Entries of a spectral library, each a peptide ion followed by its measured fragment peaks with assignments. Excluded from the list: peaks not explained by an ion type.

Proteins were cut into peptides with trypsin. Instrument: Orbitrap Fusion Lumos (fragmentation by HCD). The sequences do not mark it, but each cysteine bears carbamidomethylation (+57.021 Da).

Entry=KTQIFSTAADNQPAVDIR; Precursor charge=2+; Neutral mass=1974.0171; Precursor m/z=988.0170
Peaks
120.081 / 110 (Imm-F)
175.119 / 352 (y1)
288.204 / 1000 (y2)
343.199 / 125 (int(TQI))
358.137 / 179 (int(DNQ))
358.210 / 118 (b3)
403.231 / 191 (y3)
443.299 / 147 (a4)
471.294 / 153 (b4)
490.263 / 143 (int(TQIF))
585.306 / 109 (y11++)
618.363 / 108 (b5)
670.390 / 363 (y6)
912.490 / 290 (y8)
979.007 / 104 (prec-H2O++)
979.509 / 188 (prec-NH3++)
1027.514 / 176 (y9)
1063.544 / 101 (b10)
1098.554 / 278 (y10)
1169.591 / 232 (y11)
1270.638 / 213 (y12)
1305.638 / 89 (b12)
1357.670 / 366 (y13)
1504.728 / 318 (y14)
How sure: near certain

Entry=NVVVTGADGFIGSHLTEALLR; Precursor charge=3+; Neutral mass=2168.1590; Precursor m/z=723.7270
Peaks
110.072 / 48 (Imm-H)
120.081 / 287 (Imm-F)
171.150 / 105 (int(VV-CO))
173.093 / 55 (int(EA-CO))
173.129 / 72 (int(VT-CO))
175.120 / 124 (y1)
186.124 / 1000 (a2)
199.145 / 65 (int(VV))
201.087 / 47 (int(EA))
201.124 / 89 (int(VT))
214.119 / 535 (b2)
215.140 / 65 (int(LT))
244.094 / 63 (int(GAD))
313.188 / 521 (b3)
412.257 / 85 (b4)
472.326 / 64 (y4)
702.415 / 67 (y6)
707.397 / 128 (y13++)
764.912 / 78 (y14++)
800.430 / 72 (y15++)
800.931 / 79 (y15++ iso1)
815.501 / 55 (y7)
828.941 / 318 (y16++)
879.465 / 599 (y17++)
928.998 / 463 (y18++)
952.558 / 70 (y8)
978.533 / 424 (y19++)
1039.590 / 59 (y9)
1096.612 / 279 (y10)
1209.698 / 123 (y11)
How sure: near certain

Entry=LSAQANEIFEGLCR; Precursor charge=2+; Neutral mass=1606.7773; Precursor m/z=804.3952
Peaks
101.071 / 353 (Imm-Q)
120.081 / 618 (Imm-F)
133.043 / 218 (Imm-C(cam))
173.129 / 363 (a2)
175.119 / 775 (y1)
183.113 / 333 (b2-H2O)
201.124 / 558 (b2)
254.151 / 270 (b3-H2O)
335.150 / 174 (y2)
357.178 / 173 (int(NEI))
505.257 / 543 (y4)
781.367 / 1000 (y6)
894.452 / 598 (y7)
1023.493 / 320 (y8)
1137.537 / 675 (y9)
1208.576 / 707 (y10)
How sure: near certain